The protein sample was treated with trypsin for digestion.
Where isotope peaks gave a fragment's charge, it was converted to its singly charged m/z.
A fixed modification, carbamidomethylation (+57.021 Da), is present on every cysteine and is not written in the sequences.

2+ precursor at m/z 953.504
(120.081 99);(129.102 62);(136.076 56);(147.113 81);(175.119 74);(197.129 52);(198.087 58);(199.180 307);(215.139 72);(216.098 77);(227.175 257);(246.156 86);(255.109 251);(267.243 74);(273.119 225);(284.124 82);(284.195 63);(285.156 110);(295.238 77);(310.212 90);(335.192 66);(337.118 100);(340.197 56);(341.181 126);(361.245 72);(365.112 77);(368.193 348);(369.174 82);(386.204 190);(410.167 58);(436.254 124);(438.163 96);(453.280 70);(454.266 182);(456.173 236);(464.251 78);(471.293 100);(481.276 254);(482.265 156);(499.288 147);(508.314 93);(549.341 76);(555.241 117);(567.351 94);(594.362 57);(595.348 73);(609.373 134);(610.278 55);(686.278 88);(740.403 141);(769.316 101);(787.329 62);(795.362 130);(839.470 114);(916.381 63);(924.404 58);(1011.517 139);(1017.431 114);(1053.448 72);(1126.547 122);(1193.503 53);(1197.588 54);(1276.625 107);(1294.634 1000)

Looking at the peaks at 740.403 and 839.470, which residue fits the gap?
The residue mass of valine (V) is 99.068, which matches the gap of 99.067.

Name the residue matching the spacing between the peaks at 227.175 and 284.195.
A difference of 57.020 is observed; it matches glycine (G), residue mass 57.021.

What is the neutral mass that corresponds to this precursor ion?
Take the m/z, subtract 1.00728, multiply what remains by 2, and you get 1904.993 Da.

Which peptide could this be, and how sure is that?
ILGNTIPADGDVMTFTLK 99%

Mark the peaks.
120.08 (immonium F) | 129.10 (y1-18) | 147.11 (y1) | 197.13 (int. TI-18) | 198.09 (int. NT-18) | 199.18 (a2) | 215.14 (int. TI) | 216.10 (int. NT) | 227.18 (b2) | 255.11 (int. GNT-18) | 273.12 (int. GNT) | 284.12 (int. PAD) | 284.20 (b3) | 285.16 (int. LGN) | 361.25 (y3) | 386.20 (int. LGNT) | 456.17 (int. PADGD) | 471.29 (a5) | 481.28 (b5-18) | 482.27 (b5-17) | 499.29 (b5) | 508.31 (y4) | 555.24 (int. PADGDV) | 594.36 (b6-18) | 595.35 (b6-17) | 740.40 (y6) | 839.47 (y7) | 1011.52 (y9) | 1126.55 (y10) | 1197.59 (y11) | 1276.63 (y12-18) | 1294.63 (y12)

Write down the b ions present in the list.
b2, b3 and b5.

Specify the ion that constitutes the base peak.
The ion y12 accounts for m/z 1294.634: the last 12 residues (PADGDVMTFTLK), charge 1+.